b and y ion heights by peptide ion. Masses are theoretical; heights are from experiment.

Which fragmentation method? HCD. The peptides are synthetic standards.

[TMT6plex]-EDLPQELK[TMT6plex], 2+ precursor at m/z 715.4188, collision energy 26
359.21[16] [b1]  376.28[26] [y1]  474.24[100] [b2]  489.36[21] [y2]  587.32[72] [b3]
618.40[5] [y3]  746.46[3] [y4]  812.44[5] [b5]  843.51[83] [y5]  941.48[22] [b6]
956.60[73] [y6]  1054.56[14] [b7]  1071.62[14] [y7]

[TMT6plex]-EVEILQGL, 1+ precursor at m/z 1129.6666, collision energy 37
359.21[37] [b1]  458.28[22] [b2]  587.32[100] [b3]  700.41[31] [b4]  813.49[11] [b5]
941.55[3] [b6]

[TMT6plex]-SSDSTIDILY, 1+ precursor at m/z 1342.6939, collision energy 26
317.20[2] [b1]  404.23[2] [b2]  519.26[21] [b3]  606.29[5] [b4]  707.34[14] [b5]
820.42[26] [b6]  935.45[100] [b7]  1048.54[81] [b8]  1161.62[77] [b9]

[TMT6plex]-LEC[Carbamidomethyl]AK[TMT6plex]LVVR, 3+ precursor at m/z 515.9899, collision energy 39
175.12[100] [y1]  274.19[8] [y2]  343.25[16] [b1]  373.26[6] [y3]  422.30[3] [y5^2+]
457.82[5] [y6^2+]  472.30[15] [b2]  486.34[7] [y4]  530.81[94] [b5^2+]  537.84[21] [y7^2+]
587.36[81] [b6^2+]  602.36[25] [y8^2+]  632.33[10] [b3]  636.89[70] [b7^2+]  686.43[33] [b8^2+]
703.36[4] [b4]  1074.67[2] [y7]  1203.71[2] [y8]

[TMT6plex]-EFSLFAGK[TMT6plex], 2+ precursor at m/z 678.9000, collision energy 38
359.21[100] [b1]  376.28[82] [y1]  433.30[63] [y2]  504.33[81] [y3]  506.28[44] [b2]
593.31[68] [b3]  651.40[84] [y4]  706.40[63] [b4]  764.49[30] [y5]  851.52[40] [y6]
853.47[52] [b5]  924.50[33] [b6]  981.52[11] [b7]  998.59[46] [y7]

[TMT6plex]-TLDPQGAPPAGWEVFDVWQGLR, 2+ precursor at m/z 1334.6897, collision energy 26
175.12[4] [y1]  331.22[3] [b1]  345.22[2] [y3]  444.30[4] [b2]  473.28[1] [y4]
559.33[100] [b3]  659.36[3] [y5]  758.43[14] [y6]  784.44[4] [b5]  841.46[4] [b6]
873.46[1] [y7]  878.94[3] [y15^2+]  912.50[34] [b7]  1009.55[1] [b8]  1020.53[1] [y8]
1055.53[2] [y19^2+]  1119.59[1] [y9]  1177.64[2] [b10]  1248.64[1] [y10]  1491.74[1] [y12]
1756.88[5] [y15]

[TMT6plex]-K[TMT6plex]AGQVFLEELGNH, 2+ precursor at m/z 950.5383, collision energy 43
156.08[100] [y1]  270.12[14] [y2]  327.14[16] [y3]  440.23[5] [y4]  545.34[66] [b6^2+]
587.43[38] [b1]  601.89[23] [b7^2+]  658.47[11] [b2]  666.41[22] [b8^2+]  715.49[11] [b3]
730.93[11] [b9^2+]  843.55[44] [b4]  942.61[21] [b5]  1089.68[15] [b6]  1202.77[7] [b7]
1331.81[7] [b8]  1460.85[4] [b9]

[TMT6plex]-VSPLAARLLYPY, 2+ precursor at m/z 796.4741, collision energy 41
182.08[2] [y1]  279.13[100] [y2]  329.24[80] [b1]  416.27[55] [b2]  442.20[9] [y3]
462.80[43] [b7^2+]  513.32[3] [b3]  519.34[9] [b8^2+]  575.88[16] [b9^2+]  626.41[37] [b4]
657.41[11] [b10^2+]  697.44[42] [b5]  705.94[2] [b11^2+]  768.48[14] [b6]  824.47[3] [y6]
895.50[6] [y7]  924.58[1] [b7]  966.54[6] [y8]  1037.67[1] [b8]  1079.62[4] [y9]
1150.75[3] [b9]  1176.68[27] [y10]  1263.71[30] [y11]  1313.81[1] [b10]

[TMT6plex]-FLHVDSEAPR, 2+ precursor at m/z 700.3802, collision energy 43
175.12[44] [y1]  272.17[31] [y2]  343.21[57] [y3]  377.24[82] [b1]  421.24[36] [b5^2+]
464.76[8] [b6^2+]  472.25[10] [y4]  490.32[73] [b2]  529.28[4] [b7^2+]  559.28[100] [y5]
627.38[49] [b3]  674.31[19] [y6]  726.45[8] [b4]  773.38[14] [y7]  841.48[19] [b5]
910.44[14] [y8]  1023.52[12] [y9]  1057.55[9] [b7]

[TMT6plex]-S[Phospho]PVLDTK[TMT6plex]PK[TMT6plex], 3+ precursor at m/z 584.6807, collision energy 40
376.28[16] [y1]  397.17[42] [b1]  415.80[6] [y3^2+]  466.32[100] [y4^2+]  473.33[90] [y2]
523.83[14] [y5^2+]  580.38[20] [y6^2+]  593.29[3] [b3]  629.91[9] [y7^2+]  640.36[2] [b7^2+]
678.44[43] [y8^2+]  821.40[4] [b5]  830.59[2] [y3]  931.63[3] [y4]  1046.66[5] [y5]
1159.75[4] [y6]

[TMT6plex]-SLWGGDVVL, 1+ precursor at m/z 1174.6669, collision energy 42
317.20[100] [b1]  430.29[44] [b2]  616.37[9] [b3]  673.39[7] [b4]  730.41[4] [b5]
845.44[31] [b6]

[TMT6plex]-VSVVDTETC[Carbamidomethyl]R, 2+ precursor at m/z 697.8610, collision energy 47
175.12[99] [y1]  329.24[71] [b1]  335.15[23] [y2]  416.27[100] [b2]  436.20[52] [y3]
515.34[74] [b3]  565.24[8] [y4]  614.41[27] [b4]  666.29[75] [y5]  729.43[55] [b5]
781.31[6] [y6]  830.48[6] [b6]  880.38[4] [y7]  959.52[4] [b7]  1066.48[7] [y9]
1220.60[3] [b9]